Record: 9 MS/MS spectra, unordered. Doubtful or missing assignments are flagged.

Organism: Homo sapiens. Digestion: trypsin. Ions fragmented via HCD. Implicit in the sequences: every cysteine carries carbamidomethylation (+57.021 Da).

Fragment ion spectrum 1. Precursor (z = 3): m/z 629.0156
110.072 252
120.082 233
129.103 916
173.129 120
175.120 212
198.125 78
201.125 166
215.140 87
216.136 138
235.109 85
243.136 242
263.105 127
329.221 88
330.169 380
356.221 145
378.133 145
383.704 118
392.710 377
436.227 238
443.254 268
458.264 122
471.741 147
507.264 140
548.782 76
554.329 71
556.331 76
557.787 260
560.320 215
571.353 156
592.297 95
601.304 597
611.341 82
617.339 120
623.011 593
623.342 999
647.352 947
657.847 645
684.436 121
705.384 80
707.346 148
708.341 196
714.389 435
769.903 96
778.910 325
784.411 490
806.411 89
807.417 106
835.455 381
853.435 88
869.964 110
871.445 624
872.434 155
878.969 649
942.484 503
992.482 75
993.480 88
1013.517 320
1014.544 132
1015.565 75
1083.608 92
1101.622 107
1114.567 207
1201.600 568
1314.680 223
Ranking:
1) KSLEIISTAASHSNSAIR, firm
Elemental formula: C79H137N25O28; Cleavages seen: 14 of 17; Organism: Homo sapiens
Explained peaks: {"110.072": "immonium H", "173.129": "int. SL-CO", "175.120": "y1", "198.125": "b2-H2O", "201.125": "int. SL", "215.140": "int. LE-CO", "216.136": "b2", "243.136": "int. LE", "329.221": "b3", "330.169": "int. SLE", "356.221": "int. LEI", "383.704": "y7-H2O(2+)", "392.710": "y7(2+)", "436.227": "y8(2+)", "443.254": "int. SLEI", "458.264": "b4", "471.741": "y9(2+)", "507.264": "y10(2+)", "548.782": "y11-H2O(2+)", "557.787": "y11(2+)", "560.320": "y5", "571.353": "b5", "592.297": "y12-H2O(2+)", "601.304": "y12(2+)", "623.011": "parent-H2O(3+)", "623.342": "parent-NH3(3+)", "647.352": "y6", "657.847": "y13(2+)", "684.436": "b6", "705.384": "y14-H2O(2+)", "714.389": "y14(2+)", "769.903": "y15-H2O(2+)", "778.910": "y15(2+)", "784.411": "y7", "835.455": "y16(2+)", "853.435": "y8-H2O", "869.964": "y17-H2O(2+)", "871.445": "y8", "878.969": "y17(2+)", "942.484": "y9", "1013.517": "y10", "1083.608": "b11-H2O", "1101.622": "b11", "1114.567": "y11", "1201.600": "y12", "1314.680": "y13"}

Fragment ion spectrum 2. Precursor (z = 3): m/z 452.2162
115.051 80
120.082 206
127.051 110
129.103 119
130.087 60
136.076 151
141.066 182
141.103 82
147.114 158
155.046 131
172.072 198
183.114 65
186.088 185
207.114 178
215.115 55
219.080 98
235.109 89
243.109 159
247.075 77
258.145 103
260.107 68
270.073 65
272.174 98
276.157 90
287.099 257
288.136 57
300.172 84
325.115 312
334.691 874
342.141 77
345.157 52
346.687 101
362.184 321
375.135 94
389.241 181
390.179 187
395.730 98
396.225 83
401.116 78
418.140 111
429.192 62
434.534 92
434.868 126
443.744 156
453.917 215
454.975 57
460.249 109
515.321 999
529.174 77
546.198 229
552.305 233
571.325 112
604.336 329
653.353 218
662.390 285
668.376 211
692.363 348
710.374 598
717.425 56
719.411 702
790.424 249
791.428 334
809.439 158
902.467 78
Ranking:
1) GNDMQVGTYIEK, firm
Elemental formula: C57H91N15O21S; Cleavages seen: 10 of 11; Organism: Homo sapiens
Explained peaks: {"129.103": "y1-H2O", "130.087": "y1-NH3", "136.076": "immonium Y", "147.114": "y1", "155.046": "b2-NH3", "172.072": "b2", "258.145": "y2-H2O", "270.073": "b3-NH3", "276.157": "y2", "287.099": "b3", "346.687": "y6-H2O(2+)", "375.135": "int. DMQ", "389.241": "y3", "396.225": "y7-H2O(2+)", "401.116": "b4-NH3", "418.140": "b4", "460.249": "y8-H2O(2+)", "529.174": "b5-NH3", "546.198": "b5", "552.305": "y4", "653.353": "y5", "692.363": "y6-H2O", "710.374": "y6", "791.428": "y7-H2O", "809.439": "y7"}

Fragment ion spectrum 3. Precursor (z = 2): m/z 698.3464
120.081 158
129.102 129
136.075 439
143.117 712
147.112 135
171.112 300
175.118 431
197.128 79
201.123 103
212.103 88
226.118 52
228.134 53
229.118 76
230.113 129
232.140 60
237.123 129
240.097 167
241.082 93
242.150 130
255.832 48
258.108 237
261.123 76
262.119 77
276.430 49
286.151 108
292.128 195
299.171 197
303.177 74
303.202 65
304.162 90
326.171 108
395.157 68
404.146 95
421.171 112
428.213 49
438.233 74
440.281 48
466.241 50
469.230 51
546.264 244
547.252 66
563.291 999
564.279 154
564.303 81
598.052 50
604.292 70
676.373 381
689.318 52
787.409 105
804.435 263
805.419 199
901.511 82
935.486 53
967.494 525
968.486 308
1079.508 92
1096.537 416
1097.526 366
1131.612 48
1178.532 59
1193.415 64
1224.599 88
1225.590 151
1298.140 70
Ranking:
1) GLQEYQ[+0.9840]LPYQR, fair
2) GLQEYQLPYQR with an M+1 precursor, speculative
Organism: Homo sapiens
Explained peaks, taking the likeliest candidate: {"136.075": "immonium Y", "143.117": "a2", "171.112": "b2", "175.118": "y1", "230.113": "int. QE-CO", "240.097": "int. QE-H2O", "242.150": "int. LQ", "258.108": "int. QE", "261.123": "int. PY", "286.151": "y2-NH3", "292.128": "int. YQ", "299.171": "b3", "303.177": "y2", "421.171": "int. QEY", "428.213": "b4", "466.241": "y3", "546.264": "y4-NH3", "563.291": "y4", "604.292": "y9-H2O(2+)", "676.373": "y5", "805.419": "y6", "968.486": "y7", "1079.508": "y8-H2O", "1097.526": "y8", "1225.590": "y9"}

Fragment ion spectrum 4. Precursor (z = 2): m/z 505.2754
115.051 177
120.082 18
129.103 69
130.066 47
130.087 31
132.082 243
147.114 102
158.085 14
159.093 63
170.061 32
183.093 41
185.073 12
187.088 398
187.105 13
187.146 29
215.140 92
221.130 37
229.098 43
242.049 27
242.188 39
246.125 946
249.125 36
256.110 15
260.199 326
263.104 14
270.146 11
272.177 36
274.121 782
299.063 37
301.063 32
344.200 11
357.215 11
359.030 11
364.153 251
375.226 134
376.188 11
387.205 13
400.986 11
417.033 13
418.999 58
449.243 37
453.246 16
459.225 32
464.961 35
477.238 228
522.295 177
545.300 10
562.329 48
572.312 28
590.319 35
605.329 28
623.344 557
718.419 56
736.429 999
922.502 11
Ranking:
1) SWITFDLK, firm
Elemental formula: C49H72N10O13; Cleavages seen: 7 of 7; Organism: Homo sapiens
Explained peaks: {"120.082": "immonium F", "129.103": "y1-H2O", "130.087": "y1-NH3", "147.114": "y1", "159.093": "immonium W", "187.146": "int. IT-CO", "215.140": "int. IT", "221.130": "int. TF-CO", "242.188": "y2-H2O", "246.125": "a2", "249.125": "int. TF", "256.110": "b2-H2O", "260.199": "y2", "263.104": "int. FD", "274.121": "b2", "357.215": "y3-H2O", "364.153": "int. TFD", "375.226": "y3", "376.188": "int. FDL", "387.205": "b3", "453.246": "y7-NH3(2+)", "477.238": "int. ITFD", "522.295": "y4", "605.329": "y5-H2O", "623.344": "y5", "718.419": "y6-H2O", "736.429": "y6", "922.502": "y7"}

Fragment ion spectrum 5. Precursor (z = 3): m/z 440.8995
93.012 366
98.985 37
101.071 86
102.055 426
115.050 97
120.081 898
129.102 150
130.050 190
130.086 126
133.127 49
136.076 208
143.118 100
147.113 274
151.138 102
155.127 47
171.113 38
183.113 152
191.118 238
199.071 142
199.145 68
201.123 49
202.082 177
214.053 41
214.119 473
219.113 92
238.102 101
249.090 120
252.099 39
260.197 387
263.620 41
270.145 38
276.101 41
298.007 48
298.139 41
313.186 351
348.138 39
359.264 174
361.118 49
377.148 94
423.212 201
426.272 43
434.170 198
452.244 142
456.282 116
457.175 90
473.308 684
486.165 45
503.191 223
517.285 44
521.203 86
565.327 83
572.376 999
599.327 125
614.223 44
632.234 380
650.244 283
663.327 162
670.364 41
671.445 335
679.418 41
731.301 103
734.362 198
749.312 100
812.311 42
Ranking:
1) TM[+15.9949]QGSEVVNVLK, firm
Elemental formula: C55H97N15O20S; Cleavages seen: 10 of 11; Organism: Homo sapiens
Explained peaks: {"101.071": "immonium Q", "102.055": "immonium E", "129.102": "y1-H2O", "130.086": "y1-NH3", "147.113": "y1", "199.145": "int. VV", "214.119": "int. VN", "249.090": "b2", "260.197": "y2", "276.101": "int. M[+15.9949]Q", "313.186": "int. VVN", "359.264": "y3", "377.148": "b3", "426.272": "int. VNVL", "434.170": "b4", "456.282": "y4-NH3", "473.308": "y4", "503.191": "b5-H2O", "521.203": "b5", "572.376": "y5", "632.234": "b6-H2O", "650.244": "b6", "671.445": "y6", "731.301": "b7-H2O", "749.312": "b7"}

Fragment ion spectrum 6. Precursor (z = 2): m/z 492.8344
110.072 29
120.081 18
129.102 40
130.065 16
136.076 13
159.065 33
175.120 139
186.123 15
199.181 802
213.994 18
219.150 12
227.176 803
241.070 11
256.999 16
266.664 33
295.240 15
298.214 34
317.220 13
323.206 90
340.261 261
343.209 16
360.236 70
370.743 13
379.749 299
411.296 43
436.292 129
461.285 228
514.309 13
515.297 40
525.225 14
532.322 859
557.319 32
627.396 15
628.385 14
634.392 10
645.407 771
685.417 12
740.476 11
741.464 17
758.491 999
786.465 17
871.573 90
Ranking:
1) LLLIATGKR, firm
Elemental formula: C45H85N13O11; Cleavages seen: 7 of 8; Organism: Homo sapiens
Explained peaks: {"175.120": "y1", "186.123": "int. GK", "199.181": "a2", "227.176": "b2", "266.664": "y5(2+)", "298.214": "int. LIA", "323.206": "y6(2+)", "340.261": "b3", "343.209": "y3-NH3", "360.236": "y3", "370.743": "y7-H2O(2+)", "379.749": "y7(2+)", "411.296": "int. LLIA", "436.292": "y8(2+)", "461.285": "y4", "514.309": "y5-H2O", "515.297": "y5-NH3", "532.322": "y5", "627.396": "y6-H2O", "628.385": "y6-NH3", "645.407": "y6", "740.476": "y7-H2O", "741.464": "y7-NH3", "758.491": "y7", "871.573": "y8"}
Probable co-eluting peptide: HGSWGSGLDM[+15.9949]HTKPWVR (4+), giving b5 525.225, y4 557.319, y5 685.417, y6 786.465

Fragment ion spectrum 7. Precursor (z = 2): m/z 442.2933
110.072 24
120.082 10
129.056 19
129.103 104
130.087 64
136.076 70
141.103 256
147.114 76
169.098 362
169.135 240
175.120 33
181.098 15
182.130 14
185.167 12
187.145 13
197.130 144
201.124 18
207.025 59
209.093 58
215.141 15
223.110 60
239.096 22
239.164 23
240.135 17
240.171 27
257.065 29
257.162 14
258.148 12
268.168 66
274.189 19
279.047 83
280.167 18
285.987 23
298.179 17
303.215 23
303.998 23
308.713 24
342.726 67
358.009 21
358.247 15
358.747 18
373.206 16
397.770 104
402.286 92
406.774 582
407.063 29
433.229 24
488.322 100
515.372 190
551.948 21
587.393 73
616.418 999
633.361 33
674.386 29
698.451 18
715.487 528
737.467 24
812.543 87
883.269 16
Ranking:
1) APVTLVRK, firm
Elemental formula: C40H74N12O10; Cleavages seen: 7 of 7; Organism: Homo sapiens
Explained peaks: {"129.103": "y1-H2O", "130.087": "y1-NH3", "141.103": "a2", "147.114": "y1", "169.098": "b2", "169.135": "int. PV-CO", "187.145": "int. TL-CO", "197.130": "int. PV", "201.124": "int. VT", "215.141": "int. TL", "240.171": "a3", "268.168": "b3", "280.167": "int. PVT-H2O", "298.179": "int. PVT", "303.215": "y2", "308.713": "y5(2+)", "358.247": "y6(2+)", "397.770": "y7-H2O(2+)", "402.286": "y3", "406.774": "y7(2+)", "515.372": "y4", "616.418": "y5", "715.487": "y6", "737.467": "b7", "812.543": "y7"}

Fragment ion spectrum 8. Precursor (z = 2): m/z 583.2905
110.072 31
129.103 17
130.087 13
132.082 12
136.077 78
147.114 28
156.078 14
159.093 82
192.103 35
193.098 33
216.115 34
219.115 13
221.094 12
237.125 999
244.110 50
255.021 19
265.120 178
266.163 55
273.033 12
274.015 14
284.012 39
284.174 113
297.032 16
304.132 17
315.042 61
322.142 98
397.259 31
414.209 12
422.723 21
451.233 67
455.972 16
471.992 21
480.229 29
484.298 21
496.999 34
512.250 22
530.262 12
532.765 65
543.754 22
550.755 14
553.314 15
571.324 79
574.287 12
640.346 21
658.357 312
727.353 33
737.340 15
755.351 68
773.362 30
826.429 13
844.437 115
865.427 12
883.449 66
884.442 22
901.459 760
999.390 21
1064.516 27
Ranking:
1) TYGWSSSLHK, firm
Elemental formula: C53H76N14O16; Cleavages seen: 8 of 9; Organism: Homo sapiens
Explained peaks: {"110.072": "immonium H", "129.103": "y1-H2O", "130.087": "y1-NH3", "136.077": "immonium Y", "147.114": "y1", "159.093": "immonium W", "193.098": "int. YG-CO", "216.115": "int. GW-CO", "221.094": "int. YG", "237.125": "a2", "244.110": "int. GW", "265.120": "b2", "266.163": "y2-H2O", "284.174": "y2", "304.132": "b3-H2O", "322.142": "b3", "397.259": "y3", "414.209": "y7-NH3(2+)", "422.723": "y7(2+)", "451.233": "y8(2+)", "532.765": "y9(2+)", "553.314": "y5-H2O", "571.324": "y5", "574.287": "parent-H2O(2+)", "640.346": "y6-H2O", "658.357": "y6", "826.429": "y7-H2O", "844.437": "y7", "883.449": "y8-H2O", "901.459": "y8", "1064.516": "y9"}

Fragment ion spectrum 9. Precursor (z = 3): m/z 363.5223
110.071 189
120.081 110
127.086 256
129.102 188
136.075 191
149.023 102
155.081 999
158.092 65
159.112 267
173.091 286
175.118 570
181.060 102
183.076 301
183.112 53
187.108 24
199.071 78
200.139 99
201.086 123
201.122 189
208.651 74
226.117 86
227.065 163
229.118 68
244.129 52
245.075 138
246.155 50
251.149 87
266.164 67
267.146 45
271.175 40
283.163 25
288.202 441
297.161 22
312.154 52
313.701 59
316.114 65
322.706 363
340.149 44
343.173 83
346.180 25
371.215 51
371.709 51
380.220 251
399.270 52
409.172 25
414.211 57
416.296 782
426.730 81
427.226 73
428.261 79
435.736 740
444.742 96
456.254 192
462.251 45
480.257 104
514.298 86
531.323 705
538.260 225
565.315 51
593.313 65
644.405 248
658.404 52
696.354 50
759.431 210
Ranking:
1) [+42.0106]-SAEDLDKLR, firm
Elemental formula: C45H77N13O18; Cleavages seen: 8 of 8
Explained peaks: {"158.092": "y1-NH3", "173.091": "a2", "175.118": "y1", "183.076": "b2-H2O", "200.139": "y3-NH3(2+)", "201.086": "b2", "201.122": "int. DL-CO", "208.651": "y3(2+)", "227.065": "int. ED-H2O", "229.118": "int. DL", "244.129": "int. DK", "245.075": "int. ED", "266.164": "y4(2+)", "271.175": "y2-NH3", "288.202": "y2", "313.701": "y5-H2O(2+)", "316.114": "int. AED", "322.706": "y5(2+)", "371.215": "y6-H2O(2+)", "371.709": "y6-NH3(2+)", "380.220": "y6(2+)", "399.270": "y3-NH3", "416.296": "y3", "435.736": "y7-H2O(2+)", "444.742": "y7(2+)", "480.257": "y8(2+)", "514.298": "y4-NH3", "531.323": "y4", "644.405": "y5", "759.431": "y6"}